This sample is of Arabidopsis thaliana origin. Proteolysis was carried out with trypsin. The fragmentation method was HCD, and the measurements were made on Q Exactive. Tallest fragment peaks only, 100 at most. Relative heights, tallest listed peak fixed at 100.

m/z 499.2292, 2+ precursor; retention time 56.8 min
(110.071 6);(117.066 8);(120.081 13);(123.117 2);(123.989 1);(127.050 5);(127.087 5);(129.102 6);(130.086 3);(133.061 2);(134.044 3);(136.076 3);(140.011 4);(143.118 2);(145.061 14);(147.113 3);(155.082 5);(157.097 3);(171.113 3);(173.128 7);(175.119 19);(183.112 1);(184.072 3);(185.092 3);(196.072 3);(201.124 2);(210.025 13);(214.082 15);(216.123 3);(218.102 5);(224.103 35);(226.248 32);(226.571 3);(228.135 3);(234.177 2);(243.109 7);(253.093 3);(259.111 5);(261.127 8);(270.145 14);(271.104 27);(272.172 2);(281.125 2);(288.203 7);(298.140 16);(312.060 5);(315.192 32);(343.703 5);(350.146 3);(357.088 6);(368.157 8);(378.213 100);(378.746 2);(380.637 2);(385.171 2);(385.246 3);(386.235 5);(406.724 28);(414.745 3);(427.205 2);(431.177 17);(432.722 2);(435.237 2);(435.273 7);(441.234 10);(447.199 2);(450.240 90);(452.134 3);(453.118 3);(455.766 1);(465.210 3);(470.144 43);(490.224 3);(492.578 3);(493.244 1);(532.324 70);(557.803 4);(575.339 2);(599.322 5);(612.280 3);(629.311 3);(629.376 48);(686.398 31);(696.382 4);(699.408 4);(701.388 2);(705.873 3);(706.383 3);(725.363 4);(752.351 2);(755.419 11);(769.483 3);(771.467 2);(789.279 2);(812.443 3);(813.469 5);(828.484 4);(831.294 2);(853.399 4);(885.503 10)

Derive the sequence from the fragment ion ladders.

In neutral form, the 2+ precursor at m/z 499.2292 has a mass of 996.444 Da.

Stepping through the y ions from the C-terminus, beginning from water plus a proton (19.018):
y1 175.119: +156.101 = R
y2 288.203: +113.084 = L/I
y3 435.273: +147.070 = F
y4 532.324: +97.051 = P
y5 629.376: +97.052 = P
y6 686.398: +57.022 = G
y7 853.399: +167.001 = S(+79.97)
Remainder from the last y ion to MH+: 144.05 = possibly G + S (order not shown)

b fragments, read from the N-terminus, starting with one proton (1.007):
b2 145.061: +144.054 = possibly G + S (order not shown)
b3 312.060: +166.999 = S(+79.97)

From these steps alone: {144.054}S(ph)GPPFLR. L stands for leucine or isoleucine, which have the same mass.

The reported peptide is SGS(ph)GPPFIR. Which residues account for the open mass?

144.054: SG, 144.053 by calculation
Whole peptide: calculated 996.443 Da, measured 996.444.

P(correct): 99%
Matched peaks: y7-H3PO4++ = 378.213 | p-H3PO4++ = 450.240 | y4 = 532.324 | y5 = 629.376 | y5++ = 315.192 | y6 = 686.398 | y8-H3PO4++ = 406.724 | b4-H3PO4 = 271.104 | y1 = 175.119 | b3-H3PO4 = 214.082 | b2 = 145.061 | Imm-F = 120.081 | y7-H3PO4 = 755.419 | a2 = 117.066 | b5-H3PO4 = 368.157 | y2 = 288.203 | y3 = 435.273 | b2-H2O = 127.050 | internal GP-CO = 127.087 | b3 = 312.060 | y6++ = 343.703 | internal GP = 155.082 | b8-H3PO4 = 725.363 | y7 = 853.399 | y8-H3PO4 = 812.443 | b7-H3PO4 = 612.280 | b6-H3PO4 = 465.210 | p-H2O++ = 490.224 | y8-NH3++ = 447.199 | y7++ = 427.205